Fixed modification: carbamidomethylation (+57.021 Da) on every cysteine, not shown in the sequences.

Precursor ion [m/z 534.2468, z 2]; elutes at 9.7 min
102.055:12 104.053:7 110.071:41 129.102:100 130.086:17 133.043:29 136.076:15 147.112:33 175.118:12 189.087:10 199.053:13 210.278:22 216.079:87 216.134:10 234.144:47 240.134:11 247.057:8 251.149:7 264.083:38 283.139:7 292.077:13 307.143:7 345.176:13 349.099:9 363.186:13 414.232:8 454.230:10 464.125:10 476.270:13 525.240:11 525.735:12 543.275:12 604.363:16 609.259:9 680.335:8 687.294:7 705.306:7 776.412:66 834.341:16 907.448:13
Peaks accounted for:
102.055: imm. E
104.053: imm. M
129.102: y1-H2O
130.086: y1-NH3
133.043: a1
147.112: y1
216.134: y2-H2O
234.144: y2
264.083: a2
292.077: b2
345.176: y3-H2O
349.099: b3
363.186: y3
414.232: GDKI internal
454.230: y8 2+
464.125: b4
476.270: y4
525.240: precursor-H2O 2+
525.735: precursor-NH3 2+
604.363: y5
687.294: b6-H2O
705.306: b6
776.412: y7
834.341: b7
907.448: y8
Potential peptides:
* CMGDKIESK (prob. 0.99)
Mods: only the fixed ones; Theoretical neutral mass: 1066.4787 Da; Precursor mass error: +0.3 ppm; Intensity explained: 66%; Cleavages seen: 8 of 8; Source protein: Propionyl-CoA carboxylase alpha chain, mitochondrial (LOC116286391, A0A6P8GWY6); Order not fixed by the main ion series: none

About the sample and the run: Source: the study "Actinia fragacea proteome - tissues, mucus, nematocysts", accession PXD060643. The sample was sourced from Actinia fragacea. Experimental condition: material: nematocysts; extract: SDT buffer protein extract, trypsin digest. Digestion of the proteins employed trypsin. The experiment used Q Exactive HF as its mass spectrometer.